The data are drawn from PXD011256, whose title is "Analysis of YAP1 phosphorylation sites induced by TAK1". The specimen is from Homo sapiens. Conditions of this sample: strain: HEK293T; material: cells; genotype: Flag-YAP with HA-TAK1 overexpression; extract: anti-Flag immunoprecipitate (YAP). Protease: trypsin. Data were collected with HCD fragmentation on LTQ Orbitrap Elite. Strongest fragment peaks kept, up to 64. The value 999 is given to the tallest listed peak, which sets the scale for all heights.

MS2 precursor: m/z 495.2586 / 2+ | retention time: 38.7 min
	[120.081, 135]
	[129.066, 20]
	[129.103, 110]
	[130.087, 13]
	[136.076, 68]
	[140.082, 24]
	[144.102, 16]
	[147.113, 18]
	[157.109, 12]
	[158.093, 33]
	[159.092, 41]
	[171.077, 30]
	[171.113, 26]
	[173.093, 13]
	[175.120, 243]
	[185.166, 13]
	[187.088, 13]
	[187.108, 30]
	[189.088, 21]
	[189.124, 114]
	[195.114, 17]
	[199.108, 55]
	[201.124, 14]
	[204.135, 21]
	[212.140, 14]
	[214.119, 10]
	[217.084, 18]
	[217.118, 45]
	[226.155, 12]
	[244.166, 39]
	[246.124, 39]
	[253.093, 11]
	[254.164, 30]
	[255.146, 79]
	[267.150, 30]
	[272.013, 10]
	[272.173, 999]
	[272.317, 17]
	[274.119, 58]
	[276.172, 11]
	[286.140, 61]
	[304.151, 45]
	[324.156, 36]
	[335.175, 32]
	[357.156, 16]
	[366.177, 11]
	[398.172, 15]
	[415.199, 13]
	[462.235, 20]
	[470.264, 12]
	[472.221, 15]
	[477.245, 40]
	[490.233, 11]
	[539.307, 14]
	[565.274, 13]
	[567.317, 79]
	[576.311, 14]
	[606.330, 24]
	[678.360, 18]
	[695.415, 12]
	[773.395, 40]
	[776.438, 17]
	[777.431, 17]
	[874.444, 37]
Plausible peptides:
* TTTWLDPR	0.90
Mods: none
Formula: C44H68N12O14
Precursor mass error: +4.9 ppm
Intensity explained: 51%
Backbone bonds with an ion: 4 of 7
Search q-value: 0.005
Organism: Homo sapiens
Observed mass: 988.503 Da
Order not fixed by the main ion series: L5-D6
Identified fragments: y1-H2O (157.11) | y1-NH3 (158.09) | Imm-W (159.09) | y1 (175.12) | y2-NH3 (255.15) | y2 (272.17) | b3-H2O (286.14) | b3 (304.15) | y5-NH3++ (335.18) | int. WLD (415.20) | a4 (462.24) | b4-H2O (472.22) | b4 (490.23)